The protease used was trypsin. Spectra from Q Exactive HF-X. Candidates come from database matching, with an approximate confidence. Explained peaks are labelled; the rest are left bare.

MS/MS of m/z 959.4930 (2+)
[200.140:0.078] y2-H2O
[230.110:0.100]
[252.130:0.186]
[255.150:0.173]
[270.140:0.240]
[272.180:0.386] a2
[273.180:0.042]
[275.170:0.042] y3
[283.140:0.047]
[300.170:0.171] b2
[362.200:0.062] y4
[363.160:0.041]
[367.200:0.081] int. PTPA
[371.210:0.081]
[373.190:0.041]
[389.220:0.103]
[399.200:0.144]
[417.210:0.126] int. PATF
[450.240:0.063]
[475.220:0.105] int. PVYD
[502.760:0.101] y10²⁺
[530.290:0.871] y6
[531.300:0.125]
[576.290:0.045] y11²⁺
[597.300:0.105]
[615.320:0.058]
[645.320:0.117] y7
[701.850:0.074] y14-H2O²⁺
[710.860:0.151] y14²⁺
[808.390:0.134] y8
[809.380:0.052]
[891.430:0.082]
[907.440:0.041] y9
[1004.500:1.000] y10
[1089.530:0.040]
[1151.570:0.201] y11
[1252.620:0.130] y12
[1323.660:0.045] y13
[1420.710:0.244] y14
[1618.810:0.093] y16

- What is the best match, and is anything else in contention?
    WLPTPATFPVYDPASGAK (0.99)

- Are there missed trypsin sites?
  There are none.